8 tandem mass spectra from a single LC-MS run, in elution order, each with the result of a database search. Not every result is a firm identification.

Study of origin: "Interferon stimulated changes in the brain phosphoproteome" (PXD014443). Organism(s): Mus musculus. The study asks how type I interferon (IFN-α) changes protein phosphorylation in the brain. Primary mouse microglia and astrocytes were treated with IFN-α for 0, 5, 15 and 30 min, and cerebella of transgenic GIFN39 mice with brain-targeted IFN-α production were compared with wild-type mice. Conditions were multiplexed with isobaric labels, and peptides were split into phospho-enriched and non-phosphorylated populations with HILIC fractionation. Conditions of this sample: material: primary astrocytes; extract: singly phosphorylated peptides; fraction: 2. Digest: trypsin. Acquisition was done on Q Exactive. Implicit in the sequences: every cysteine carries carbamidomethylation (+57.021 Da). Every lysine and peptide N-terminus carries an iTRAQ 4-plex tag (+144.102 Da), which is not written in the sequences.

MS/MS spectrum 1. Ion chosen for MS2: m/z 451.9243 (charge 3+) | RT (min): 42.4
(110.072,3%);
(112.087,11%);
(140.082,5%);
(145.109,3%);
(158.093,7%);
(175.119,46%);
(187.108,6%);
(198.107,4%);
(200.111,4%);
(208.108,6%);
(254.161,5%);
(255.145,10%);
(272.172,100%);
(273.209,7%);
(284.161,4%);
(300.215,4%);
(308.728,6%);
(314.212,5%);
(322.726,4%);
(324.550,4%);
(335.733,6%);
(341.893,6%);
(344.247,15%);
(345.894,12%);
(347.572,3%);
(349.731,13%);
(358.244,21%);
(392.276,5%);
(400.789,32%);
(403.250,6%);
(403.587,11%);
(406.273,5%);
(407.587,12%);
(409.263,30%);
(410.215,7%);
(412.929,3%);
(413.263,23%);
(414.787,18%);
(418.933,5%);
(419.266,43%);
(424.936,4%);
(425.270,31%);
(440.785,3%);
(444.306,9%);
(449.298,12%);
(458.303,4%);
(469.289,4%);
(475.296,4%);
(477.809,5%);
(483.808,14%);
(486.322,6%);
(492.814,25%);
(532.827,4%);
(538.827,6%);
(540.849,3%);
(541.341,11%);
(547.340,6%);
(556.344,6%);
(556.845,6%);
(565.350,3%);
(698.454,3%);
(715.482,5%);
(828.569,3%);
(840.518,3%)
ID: RKAALSS[+79.9663]PR
Probability: 0.95
Alternative assignments: RKAALS[+79.9663]SPR 0.05
Positional isomers that this scan does not fully resolve.
Peak assignments (top candidate):
175.119	y1
272.172	y2
322.726	b3 2+
715.482	b4
358.244	b4 2+
828.569	b5
414.787	b5 2+
458.303	b6 2+
158.093	y1-NH3
254.161	y2-H2O
255.145	y2-NH3
314.212	b3-NH3 2+
698.454	b4-NH3
349.731	b4-NH3 2+
406.273	b5-NH3 2+
449.298	b6-H2O 2+
492.814	b7-H3PO4 2+
541.341	b8-H3PO4 2+
419.266	p-H3PO4 3+
112.087	imm(R-NH3)
145.109	cleaved tag

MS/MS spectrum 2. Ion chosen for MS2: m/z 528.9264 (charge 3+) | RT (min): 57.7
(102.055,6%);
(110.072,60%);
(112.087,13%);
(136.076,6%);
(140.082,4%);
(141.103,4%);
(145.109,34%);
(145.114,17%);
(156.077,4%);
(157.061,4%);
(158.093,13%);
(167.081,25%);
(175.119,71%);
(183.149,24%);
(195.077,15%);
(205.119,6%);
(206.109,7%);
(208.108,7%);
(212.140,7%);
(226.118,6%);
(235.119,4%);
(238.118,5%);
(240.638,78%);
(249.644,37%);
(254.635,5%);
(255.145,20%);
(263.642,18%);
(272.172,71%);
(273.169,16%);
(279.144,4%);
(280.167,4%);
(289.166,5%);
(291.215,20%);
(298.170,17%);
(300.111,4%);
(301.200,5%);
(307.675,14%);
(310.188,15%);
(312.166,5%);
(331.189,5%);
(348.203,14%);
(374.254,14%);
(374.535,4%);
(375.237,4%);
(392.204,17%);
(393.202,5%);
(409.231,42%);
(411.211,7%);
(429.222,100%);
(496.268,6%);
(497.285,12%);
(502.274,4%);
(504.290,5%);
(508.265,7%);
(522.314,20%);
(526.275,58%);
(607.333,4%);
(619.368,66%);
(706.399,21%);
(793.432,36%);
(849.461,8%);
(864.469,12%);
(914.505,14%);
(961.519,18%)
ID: QSS[+79.9663]PPASSPIHPR
Probability: 0.70
Alternative assignments: QS[+79.9663]SPPASSPIHPR 0.25
Positional isomers that this scan does not fully resolve.
Peak assignments (top candidate):
175.119	y1
272.172	y2
409.231	y3
205.119	y3 2+
522.314	y4
619.368	y5
310.188	y5 2+
706.399	y6
793.432	y7
864.469	y8
961.519	y9
273.169	b1
158.093	y1-NH3
255.145	y2-NH3
392.204	y3-NH3
429.222	b3-H3PO4
526.275	b4-H3PO4
496.268	p-H3PO4 3+
235.119	int HP
348.203	int PIH
110.072	imm(H)
112.087	imm(R-NH3)
145.109	cleaved tag

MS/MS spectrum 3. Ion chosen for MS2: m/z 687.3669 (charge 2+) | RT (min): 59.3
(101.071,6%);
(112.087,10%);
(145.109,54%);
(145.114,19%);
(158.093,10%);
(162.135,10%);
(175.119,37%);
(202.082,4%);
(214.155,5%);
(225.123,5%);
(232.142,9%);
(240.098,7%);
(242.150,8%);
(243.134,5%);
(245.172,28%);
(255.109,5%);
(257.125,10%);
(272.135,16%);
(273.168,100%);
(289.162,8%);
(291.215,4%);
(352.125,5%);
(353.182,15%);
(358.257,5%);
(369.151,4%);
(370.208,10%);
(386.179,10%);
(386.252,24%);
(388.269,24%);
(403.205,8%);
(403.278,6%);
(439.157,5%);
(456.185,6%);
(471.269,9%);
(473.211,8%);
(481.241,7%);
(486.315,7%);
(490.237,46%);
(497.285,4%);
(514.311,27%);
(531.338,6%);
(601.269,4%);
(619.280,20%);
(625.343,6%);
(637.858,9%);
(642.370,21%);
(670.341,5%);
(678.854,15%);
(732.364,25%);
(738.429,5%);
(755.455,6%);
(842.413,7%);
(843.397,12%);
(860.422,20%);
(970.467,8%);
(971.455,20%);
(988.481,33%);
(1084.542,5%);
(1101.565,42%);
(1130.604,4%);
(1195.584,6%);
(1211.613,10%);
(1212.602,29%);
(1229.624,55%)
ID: QIQQLESNNR
Probability: 0.99
Peak assignments:
175.119	y1
289.162	y2
403.205	y3
490.237	y4
619.280	y5
732.364	y6
860.422	y7
988.481	y8
1101.565	y9
273.168	b1
386.252	b2
514.311	b3
642.370	b4
755.455	b5
158.093	y1-NH3
272.135	y2-NH3
386.179	y3-NH3
473.211	y4-NH3
601.269	y5-H2O
842.413	y7-H2O
843.397	y7-NH3
970.467	y8-H2O
971.455	y8-NH3
1084.542	y9-NH3
497.285	b3-NH3
625.343	b4-NH3
738.429	b5-NH3
245.172	a1
358.257	a2
486.315	a3
678.854	p-NH3 2+
202.082	int SN
214.155	int IQ-CO
225.123	int LE-H2O
242.150	int IQ
243.134	int LE
257.125	int QQ
370.208	int IQQ
101.071	imm(Q)
112.087	imm(R-NH3)
145.109	cleaved tag

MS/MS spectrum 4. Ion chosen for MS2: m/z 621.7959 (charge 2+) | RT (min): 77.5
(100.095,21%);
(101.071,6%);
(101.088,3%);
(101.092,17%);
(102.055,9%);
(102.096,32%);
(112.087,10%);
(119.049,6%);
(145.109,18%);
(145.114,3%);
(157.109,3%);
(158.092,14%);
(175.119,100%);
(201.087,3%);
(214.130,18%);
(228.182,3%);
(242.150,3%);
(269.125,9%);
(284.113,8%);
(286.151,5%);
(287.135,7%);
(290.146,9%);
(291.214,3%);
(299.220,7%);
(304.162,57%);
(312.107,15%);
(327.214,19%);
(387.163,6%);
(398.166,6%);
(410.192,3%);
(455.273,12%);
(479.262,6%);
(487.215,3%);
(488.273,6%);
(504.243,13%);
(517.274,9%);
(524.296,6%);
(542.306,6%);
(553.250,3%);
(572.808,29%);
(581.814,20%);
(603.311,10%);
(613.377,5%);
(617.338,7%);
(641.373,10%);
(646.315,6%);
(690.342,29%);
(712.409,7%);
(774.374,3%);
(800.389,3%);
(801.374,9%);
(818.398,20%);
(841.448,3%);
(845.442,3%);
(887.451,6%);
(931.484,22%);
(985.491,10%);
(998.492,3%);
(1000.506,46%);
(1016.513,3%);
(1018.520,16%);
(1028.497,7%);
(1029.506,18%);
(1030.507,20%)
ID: S[+79.9663]LQSVAEER
Probability: 0.99
Peak assignments:
175.119	y1
304.162	y2
504.243	y4
603.311	y5
690.342	y6
818.398	y7
931.484	y8
312.107	b1
553.250	b3
157.109	y1-H2O
158.092	y1-NH3
286.151	y2-H2O
287.135	y2-NH3
487.215	y4-NH3
800.389	y7-H2O
801.374	y7-NH3
327.214	b2-H3PO4
455.273	b3-H3PO4
542.306	b4-H3PO4
641.373	b5-H3PO4
712.409	b6-H3PO4
841.448	b7-H3PO4
284.113	a1
572.808	p-H3PO4 2+
201.087	int AE
242.150	int LQ
101.071	imm(Q)
102.055	imm(E)
112.087	imm(R-NH3)
145.109	cleaved tag

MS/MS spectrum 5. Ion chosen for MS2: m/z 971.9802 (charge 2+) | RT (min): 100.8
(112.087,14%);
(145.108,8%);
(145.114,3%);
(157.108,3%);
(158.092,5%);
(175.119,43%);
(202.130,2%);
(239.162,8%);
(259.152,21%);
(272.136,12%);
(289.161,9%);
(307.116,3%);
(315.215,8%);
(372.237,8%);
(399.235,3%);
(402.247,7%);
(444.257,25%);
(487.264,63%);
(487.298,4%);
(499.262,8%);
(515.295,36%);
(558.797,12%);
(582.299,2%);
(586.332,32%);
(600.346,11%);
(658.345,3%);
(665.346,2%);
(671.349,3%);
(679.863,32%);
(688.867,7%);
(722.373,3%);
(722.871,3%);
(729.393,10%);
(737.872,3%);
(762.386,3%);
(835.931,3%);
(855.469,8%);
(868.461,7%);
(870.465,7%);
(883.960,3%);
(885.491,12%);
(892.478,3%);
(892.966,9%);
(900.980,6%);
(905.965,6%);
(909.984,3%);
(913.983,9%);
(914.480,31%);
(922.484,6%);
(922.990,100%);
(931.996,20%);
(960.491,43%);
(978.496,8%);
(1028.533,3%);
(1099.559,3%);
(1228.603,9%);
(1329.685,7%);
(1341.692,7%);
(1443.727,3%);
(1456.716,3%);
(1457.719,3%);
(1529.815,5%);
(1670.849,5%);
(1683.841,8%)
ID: NLDIERPTYT[+79.9663]NLNR
Probability: 0.70
Alternative assignments: NLDIERPT[+79.9663]YTNLNR 0.30
Positional isomers that this scan does not fully resolve.
Peak assignments (top candidate):
175.119	y1
289.161	y2
402.247	y3
259.152	b1
372.237	b2
487.264	b3
600.346	b4
729.393	b5
885.491	b6
157.108	y1-H2O
158.092	y1-NH3
272.136	y2-NH3
499.262	y4-NH3
762.386	y6-H3PO4
960.491	y8-H3PO4
558.797	y9-H3PO4 2+
679.863	y11-H3PO4 2+
868.461	b6-NH3
1329.685	b10-H3PO4
665.346	b10-H3PO4 2+
1443.727	b11-H3PO4
722.373	b11-H3PO4 2+
835.931	b13-H3PO4 2+
922.990	p-H3PO4 2+
399.235	int IER
112.087	imm(R-NH3)
145.108	cleaved tag
722.871	b11-H3PO4 2+ M+1

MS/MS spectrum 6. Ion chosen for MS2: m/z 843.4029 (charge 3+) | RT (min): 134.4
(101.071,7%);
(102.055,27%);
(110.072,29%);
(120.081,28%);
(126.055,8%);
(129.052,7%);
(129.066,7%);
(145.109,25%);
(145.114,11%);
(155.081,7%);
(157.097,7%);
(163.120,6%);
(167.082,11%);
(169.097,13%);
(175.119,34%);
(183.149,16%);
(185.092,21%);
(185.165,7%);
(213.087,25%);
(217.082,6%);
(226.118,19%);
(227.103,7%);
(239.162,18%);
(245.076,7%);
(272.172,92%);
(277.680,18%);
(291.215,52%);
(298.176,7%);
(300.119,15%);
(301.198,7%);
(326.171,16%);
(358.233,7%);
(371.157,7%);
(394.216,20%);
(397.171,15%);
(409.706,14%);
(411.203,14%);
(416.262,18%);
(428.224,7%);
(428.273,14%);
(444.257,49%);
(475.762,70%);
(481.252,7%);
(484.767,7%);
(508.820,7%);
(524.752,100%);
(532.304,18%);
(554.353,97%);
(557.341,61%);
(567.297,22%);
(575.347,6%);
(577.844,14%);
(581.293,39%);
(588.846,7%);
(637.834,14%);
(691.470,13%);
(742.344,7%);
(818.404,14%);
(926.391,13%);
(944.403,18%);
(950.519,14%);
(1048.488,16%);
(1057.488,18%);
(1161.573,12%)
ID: GRLT[+79.9663]PSPDIIVLSDNEASS[+79.9663]PR
Probability: 0.85
Alternative assignments: GRLT[+79.9663]PSPDIIVLSDNEAS[+79.9663]SPR 0.10
Positional isomers that this scan does not fully resolve.
Peak assignments (top candidate):
175.119	y1
272.172	y2
358.233	b2
1048.488	b8
524.752	b8 2+
1161.573	b9
581.293	b9 2+
637.834	b10 2+
428.224	y4-H3PO4
742.344	y7-H3PO4
944.403	y9-H3PO4
1057.488	y10-H3PO4
554.353	b4-H3PO4
277.680	b4-H3PO4 2+
818.404	b6-H2O
409.706	b6-H2O 2+
950.519	b8-H3PO4
475.762	b8-H3PO4 2+
532.304	b9-H3PO4 2+
588.846	b10-H3PO4 2+
157.097	int PS-CO
167.082	int PS-H2O
185.092	int PS
213.087	int PD
300.119	int SPD
326.171	int PDI
397.171	int PSPD
102.055	imm(E)
145.109	cleaved tag

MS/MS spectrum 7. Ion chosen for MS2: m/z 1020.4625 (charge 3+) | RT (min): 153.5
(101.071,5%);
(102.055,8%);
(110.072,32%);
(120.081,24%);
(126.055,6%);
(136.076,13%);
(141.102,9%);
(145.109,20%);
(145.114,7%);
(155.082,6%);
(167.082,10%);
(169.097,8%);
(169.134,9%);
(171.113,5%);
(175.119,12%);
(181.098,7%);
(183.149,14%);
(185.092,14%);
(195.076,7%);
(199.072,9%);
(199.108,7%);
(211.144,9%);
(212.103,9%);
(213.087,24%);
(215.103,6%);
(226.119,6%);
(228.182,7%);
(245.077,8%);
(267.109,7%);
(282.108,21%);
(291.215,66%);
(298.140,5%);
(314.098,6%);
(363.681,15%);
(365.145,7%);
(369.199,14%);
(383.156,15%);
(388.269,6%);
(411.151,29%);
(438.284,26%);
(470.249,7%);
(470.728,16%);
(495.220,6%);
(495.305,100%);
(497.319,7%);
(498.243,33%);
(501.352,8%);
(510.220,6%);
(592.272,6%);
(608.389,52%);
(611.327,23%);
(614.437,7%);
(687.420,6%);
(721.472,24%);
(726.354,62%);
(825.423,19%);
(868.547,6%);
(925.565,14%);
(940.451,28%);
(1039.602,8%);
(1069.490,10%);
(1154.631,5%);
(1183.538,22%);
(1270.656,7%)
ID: SHELDVDENPDS[+79.9663]EVDDNGFLLGFK
Probability: 0.99
Peak assignments:
291.215	y1
438.284	y2
495.305	y3
608.389	y4
721.472	y5
868.547	y6
925.565	y7
1039.602	y8
1154.631	y9
369.199	b2
498.243	b3
611.327	b4
726.354	b5
363.681	b5 2+
825.423	b6
940.451	b7
470.728	b7 2+
1069.490	b8
1183.538	b9
592.272	b9 2+
470.249	a3
171.113	int LG
185.092	int PD-CO
212.103	int NP
213.087	int PD
215.103	int DV
245.077	int DE
267.109	int HE
495.220	int HELD
102.055	imm(E)
110.072	imm(H)
120.081	imm(F)
145.109	cleaved tag

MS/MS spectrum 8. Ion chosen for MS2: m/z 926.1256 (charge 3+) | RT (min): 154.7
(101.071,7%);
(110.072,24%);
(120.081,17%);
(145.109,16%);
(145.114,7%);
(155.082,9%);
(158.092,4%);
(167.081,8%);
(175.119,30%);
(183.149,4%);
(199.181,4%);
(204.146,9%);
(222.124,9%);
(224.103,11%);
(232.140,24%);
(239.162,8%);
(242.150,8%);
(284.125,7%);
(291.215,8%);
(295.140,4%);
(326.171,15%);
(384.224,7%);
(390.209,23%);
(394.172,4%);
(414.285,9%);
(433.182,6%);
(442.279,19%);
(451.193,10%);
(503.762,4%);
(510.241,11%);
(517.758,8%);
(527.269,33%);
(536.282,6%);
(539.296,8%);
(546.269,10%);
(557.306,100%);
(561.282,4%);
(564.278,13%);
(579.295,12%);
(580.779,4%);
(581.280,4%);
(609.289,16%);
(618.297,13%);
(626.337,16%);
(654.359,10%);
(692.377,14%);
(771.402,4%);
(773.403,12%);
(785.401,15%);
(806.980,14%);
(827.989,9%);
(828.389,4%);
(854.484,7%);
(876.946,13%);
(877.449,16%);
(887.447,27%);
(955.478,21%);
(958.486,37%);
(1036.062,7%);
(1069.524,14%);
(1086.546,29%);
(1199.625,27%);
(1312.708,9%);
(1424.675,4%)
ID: SPLDPMTS[+79.9663]PGSGLILQANFVHSQR
Probability: 0.65
Alternative assignments: SPLDPMTSPGS[+79.9663]GLILQANFVHSQR 0.20; SPLDPMT[+79.9663]SPGSGLILQANFVHSQR 0.10
Positional isomers that this scan does not fully resolve.
Peak assignments (top candidate):
175.119	y1
390.209	y3
527.269	y4
626.337	y5
773.403	y6
887.447	y7
958.486	y8
1086.546	y9
1199.625	y10
1312.708	y11
232.140	b1
442.279	b3
557.306	b4
654.359	b5
785.401	b6
158.092	y1-NH3
510.241	y4-NH3
1069.524	y9-NH3
539.296	b4-H2O
204.146	a1
414.285	a3
155.082	int PG
242.150	int LQ
326.171	int PLD
101.071	imm(Q)
110.072	imm(H)
120.081	imm(F)
145.109	cleaved tag